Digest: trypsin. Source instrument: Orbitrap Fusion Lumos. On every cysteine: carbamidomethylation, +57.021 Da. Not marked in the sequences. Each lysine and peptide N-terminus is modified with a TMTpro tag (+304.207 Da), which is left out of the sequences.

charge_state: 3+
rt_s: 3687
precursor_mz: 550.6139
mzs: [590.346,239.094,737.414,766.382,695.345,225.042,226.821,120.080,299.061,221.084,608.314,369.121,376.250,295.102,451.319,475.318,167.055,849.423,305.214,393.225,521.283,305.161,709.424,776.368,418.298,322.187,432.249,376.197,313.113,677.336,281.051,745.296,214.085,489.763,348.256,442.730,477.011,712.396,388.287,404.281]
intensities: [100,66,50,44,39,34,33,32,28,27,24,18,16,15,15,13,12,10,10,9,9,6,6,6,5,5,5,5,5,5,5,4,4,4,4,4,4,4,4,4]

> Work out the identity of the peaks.
322.187 (y2 +FR) | 393.225 (y3 +A) | 521.283 (y4 +Q) | 608.314 (y5 +S) | 695.345 (y6 +S) | 766.382 (y7 +A) | 376.250 (b1 +A) | 475.318 (b2 +V) | 590.346 (b3 +D) | 737.414 (b4 +F) | 305.161 (y2-NH3) | 376.197 (y3-NH3) | 677.336 (y6-H2O) | 849.423 (y8-CH4SO) | 348.256 (a1) | 709.424 (a4) | 120.080 (immonium F) | 305.214 (intact tag)

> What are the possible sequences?
AVDFM[+15.9949]ASSQAFR
Probability correct: 0.99

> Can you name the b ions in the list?
b1, b2, b3 and b4.

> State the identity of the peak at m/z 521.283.
m/z: 521.283 | Ion: y4 | Description: the last 4 residues (QAFR), charge 1+